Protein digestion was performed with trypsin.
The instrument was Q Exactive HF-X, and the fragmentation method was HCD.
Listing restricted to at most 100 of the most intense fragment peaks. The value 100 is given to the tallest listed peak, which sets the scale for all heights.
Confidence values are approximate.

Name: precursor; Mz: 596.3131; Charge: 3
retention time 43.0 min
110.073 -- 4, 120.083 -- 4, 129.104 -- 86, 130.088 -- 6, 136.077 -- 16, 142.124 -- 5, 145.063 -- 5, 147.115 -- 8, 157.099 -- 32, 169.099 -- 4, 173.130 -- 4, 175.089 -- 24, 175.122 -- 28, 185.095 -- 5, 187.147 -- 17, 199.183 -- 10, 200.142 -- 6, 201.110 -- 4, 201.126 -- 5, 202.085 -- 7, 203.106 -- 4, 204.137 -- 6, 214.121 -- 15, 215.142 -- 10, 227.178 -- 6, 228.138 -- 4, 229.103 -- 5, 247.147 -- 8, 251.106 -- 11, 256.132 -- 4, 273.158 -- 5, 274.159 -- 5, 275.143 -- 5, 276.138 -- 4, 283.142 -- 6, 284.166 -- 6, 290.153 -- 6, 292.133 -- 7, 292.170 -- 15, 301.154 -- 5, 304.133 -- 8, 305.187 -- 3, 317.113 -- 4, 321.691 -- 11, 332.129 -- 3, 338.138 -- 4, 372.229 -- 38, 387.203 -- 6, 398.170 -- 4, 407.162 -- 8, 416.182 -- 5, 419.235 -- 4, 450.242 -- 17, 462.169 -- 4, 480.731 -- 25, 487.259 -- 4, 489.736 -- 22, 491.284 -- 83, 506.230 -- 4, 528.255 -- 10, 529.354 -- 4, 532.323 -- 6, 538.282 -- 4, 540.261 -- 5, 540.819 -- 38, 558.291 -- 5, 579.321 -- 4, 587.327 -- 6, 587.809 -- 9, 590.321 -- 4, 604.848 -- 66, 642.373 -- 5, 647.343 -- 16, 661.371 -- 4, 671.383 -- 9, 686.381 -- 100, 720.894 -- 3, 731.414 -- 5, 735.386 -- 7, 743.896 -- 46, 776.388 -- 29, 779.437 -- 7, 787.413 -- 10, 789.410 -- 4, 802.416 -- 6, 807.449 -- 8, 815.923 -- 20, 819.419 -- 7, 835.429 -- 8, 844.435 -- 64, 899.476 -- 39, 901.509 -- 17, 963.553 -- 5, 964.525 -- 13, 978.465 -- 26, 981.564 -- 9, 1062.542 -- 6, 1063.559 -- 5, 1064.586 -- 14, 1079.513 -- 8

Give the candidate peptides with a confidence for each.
{"VGGSN(deam)YQVPIEVRPDR": "99%"}

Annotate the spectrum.
a2 = 129.104, Y immonium = 136.077, GS internal = 145.063, b2 = 157.099, y1 = 175.122, QV-CO internal = 200.142, GGS internal = 202.085, b3 = 214.121, QV internal = 228.138, a4 = 273.158, b4-H2O = 283.142, y2 = 290.153, YQ internal = 292.133, b4 = 301.154, GGSN(deam) internal = 317.113, y5++ = 321.691, y3 = 387.203, b5-H2O = 398.170, N(deam)YQ internal = 407.162, b5 = 416.182, y8++ = 491.284, N(deam)YQV internal = 506.230, y9++ = 540.819, y10++ = 604.848, y5 = 642.373, y11++ = 686.381, y12-NH3++ = 735.386, y12++ = 743.896, y13++ = 787.413, y14++ = 815.923, y15-H2O++ = 835.429, y15++ = 844.435, y8-H2O = 963.553, y8-NH3 = 964.525, y8 = 981.564

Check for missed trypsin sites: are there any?
None.

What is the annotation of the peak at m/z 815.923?
m/z 815.923: y14++, the last 14 residues (GSNYQVPIEVRPDR), charge 2+.